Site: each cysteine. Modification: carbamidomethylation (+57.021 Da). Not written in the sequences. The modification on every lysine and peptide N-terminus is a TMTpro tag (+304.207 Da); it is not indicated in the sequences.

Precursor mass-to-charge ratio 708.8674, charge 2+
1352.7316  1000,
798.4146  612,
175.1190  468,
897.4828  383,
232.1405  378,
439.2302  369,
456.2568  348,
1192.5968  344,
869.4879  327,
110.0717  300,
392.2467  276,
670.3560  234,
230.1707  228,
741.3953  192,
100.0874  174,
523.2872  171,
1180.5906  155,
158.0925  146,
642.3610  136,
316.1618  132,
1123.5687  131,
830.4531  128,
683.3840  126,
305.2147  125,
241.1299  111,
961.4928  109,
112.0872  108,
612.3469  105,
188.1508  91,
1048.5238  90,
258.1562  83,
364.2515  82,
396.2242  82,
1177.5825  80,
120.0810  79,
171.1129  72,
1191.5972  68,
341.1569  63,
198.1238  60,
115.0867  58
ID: SMFAGVPTM(+15.99)R, probability 0.99
Chemical formula: C55[13C]7H102N14[15N]2O17S2; Monoisotopic mass: 1415.7226 Da; Mass error: -1.6 ppm; Matched intensity: 52%; Backbone bonds with an ion: 7 of 9; Protein match: Surfeit locus protein 4 (SURF4, O15260); Position in protein: 140-149; Precursor neutral mass: 1415.720 Da
Ions assigned: {"798.4146": "b5", "175.1190": "y1", "897.4828": "b6", "456.2568": "y4-CH4SO", "869.4879": "a6", "392.2467": "b1", "670.3560": "b3", "741.3953": "b4", "523.2872": "b2", "158.0925": "y1-NH3", "642.3610": "a3", "830.4531": "y8-CH4SO", "683.3840": "y7-CH4SO", "305.2147": "whole tag", "961.4928": "y9-CH4SO", "112.0872": "immonium R-NH3", "612.3469": "y6-CH4SO", "258.1562": "y2-CH4SO", "364.2515": "a1", "120.0810": "immonium F"}

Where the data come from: The sample analysed here came from Homo sapiens. Conditions of this sample: strain: HepaRG. Enzymatic digestion was performed using trypsin.